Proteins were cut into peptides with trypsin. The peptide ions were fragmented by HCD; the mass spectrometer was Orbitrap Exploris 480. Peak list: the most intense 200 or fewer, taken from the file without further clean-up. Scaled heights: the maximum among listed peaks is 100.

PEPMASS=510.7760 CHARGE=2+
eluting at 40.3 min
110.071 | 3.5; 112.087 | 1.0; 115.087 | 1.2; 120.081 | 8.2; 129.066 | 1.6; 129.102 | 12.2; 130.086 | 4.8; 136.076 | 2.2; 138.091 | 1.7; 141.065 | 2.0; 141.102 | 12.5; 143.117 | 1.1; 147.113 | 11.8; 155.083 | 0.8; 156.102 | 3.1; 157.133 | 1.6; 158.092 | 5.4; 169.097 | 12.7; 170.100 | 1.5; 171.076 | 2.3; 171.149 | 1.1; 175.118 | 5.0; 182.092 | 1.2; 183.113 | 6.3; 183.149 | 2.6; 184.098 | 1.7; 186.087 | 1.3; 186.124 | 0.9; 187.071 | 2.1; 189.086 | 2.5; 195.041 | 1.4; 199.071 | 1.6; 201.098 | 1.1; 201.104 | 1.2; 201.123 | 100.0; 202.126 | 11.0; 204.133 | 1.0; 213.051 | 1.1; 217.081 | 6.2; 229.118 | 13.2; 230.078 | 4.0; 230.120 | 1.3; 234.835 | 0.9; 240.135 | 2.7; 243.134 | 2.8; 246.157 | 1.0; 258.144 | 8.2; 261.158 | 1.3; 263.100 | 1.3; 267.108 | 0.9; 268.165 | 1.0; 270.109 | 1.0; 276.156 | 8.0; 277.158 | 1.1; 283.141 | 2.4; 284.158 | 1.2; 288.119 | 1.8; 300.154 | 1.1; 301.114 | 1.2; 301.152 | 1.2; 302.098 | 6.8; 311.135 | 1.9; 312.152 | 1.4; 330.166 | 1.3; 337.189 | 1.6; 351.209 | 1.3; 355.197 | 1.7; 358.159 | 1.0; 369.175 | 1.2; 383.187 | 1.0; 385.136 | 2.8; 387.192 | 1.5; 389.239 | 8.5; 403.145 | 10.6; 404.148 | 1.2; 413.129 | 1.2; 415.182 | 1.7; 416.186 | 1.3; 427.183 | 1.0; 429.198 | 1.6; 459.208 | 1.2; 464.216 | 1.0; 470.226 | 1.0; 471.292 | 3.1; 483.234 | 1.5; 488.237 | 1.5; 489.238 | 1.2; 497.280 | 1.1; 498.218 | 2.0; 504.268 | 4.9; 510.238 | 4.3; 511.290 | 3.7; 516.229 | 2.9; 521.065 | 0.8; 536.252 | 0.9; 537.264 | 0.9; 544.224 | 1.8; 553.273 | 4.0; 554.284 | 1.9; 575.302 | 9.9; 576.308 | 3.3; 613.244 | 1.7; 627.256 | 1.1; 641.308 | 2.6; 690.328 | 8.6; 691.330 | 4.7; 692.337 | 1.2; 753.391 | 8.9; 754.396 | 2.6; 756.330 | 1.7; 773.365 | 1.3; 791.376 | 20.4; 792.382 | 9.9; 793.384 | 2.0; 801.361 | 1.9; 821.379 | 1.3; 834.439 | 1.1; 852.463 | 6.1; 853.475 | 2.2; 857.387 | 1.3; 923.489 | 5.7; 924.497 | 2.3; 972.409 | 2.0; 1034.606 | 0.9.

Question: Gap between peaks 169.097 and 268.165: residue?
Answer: The residue mass of valine (V) is 99.068, which matches the gap of 99.068.

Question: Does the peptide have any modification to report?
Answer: No.

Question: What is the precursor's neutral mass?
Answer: From (m/z − 1.00728) × 2 we get 1019.537 Da.

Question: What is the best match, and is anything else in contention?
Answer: PAVSIYGSAR
Confidence: confident

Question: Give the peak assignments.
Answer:
112.087,Imm-R-NH3
136.076,Imm-Y
141.102,a_2
158.092,y_1-NH3
169.097,b_2
170.100,b_2 isotope
175.118,y_1
246.157,y_2
268.165,b_3
337.189,b_4-H2O
355.197,b_4
536.252,y_5-NH3
553.273,y_5
753.391,y_7
754.396,y_7 isotope
834.439,y_8-H2O
852.463,y_8
923.489,y_9
924.497,y_9 isotope

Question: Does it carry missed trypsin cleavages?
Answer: None.

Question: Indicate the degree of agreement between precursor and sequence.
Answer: By calculation the m/z is 510.7773, which means an error of -2.5 ppm.